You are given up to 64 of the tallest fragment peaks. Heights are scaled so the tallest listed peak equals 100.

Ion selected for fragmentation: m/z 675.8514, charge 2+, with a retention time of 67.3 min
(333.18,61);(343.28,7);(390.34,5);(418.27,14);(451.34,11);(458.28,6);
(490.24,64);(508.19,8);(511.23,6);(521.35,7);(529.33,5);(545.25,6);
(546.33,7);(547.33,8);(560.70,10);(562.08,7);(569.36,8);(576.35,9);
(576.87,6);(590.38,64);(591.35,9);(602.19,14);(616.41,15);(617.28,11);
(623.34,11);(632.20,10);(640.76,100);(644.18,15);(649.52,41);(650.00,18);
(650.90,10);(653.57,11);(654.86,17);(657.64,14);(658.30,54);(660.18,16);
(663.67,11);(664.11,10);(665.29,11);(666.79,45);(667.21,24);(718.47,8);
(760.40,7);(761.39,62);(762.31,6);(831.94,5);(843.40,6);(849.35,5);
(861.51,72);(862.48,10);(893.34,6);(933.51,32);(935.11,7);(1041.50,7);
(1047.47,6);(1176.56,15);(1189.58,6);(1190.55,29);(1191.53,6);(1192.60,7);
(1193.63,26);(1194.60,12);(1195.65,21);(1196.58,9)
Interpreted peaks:
  390.34 a1+
  418.27 b1+
  490.24 y3+
  590.38 b3+
  591.35 b3+ isotope
  666.79 precursor-H2O++
  718.47 a5+
  761.39 y6+
  762.31 y6+ isotope
  843.40 b6-H2O+
  861.51 b6+
  862.48 b6+ isotope
  933.51 y8+
  1047.47 b7+
  1176.56 b8+
Candidate: (tmtpro)-LGDGVDWER
Estimated probability: 95%
Explained intensity: 36%; Bonds covered: 5 of 8; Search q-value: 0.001; Organism: Streptomyces formicae; Measured neutral mass: 1349.688 Da; Stretches of unproven order: G2-D3, G4-D6

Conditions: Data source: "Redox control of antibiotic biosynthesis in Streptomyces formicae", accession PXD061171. The sample under study is from Streptomyces formicae. Recorded for this sample: material: whole-cell biomass; medium: SFM agar; time: 5 days growth. For digestion, trypsin was used. Precursors were fragmented using CID; instrument: Orbitrap Eclipse. The fragment scans are low resolution (about ±0.5 m/z).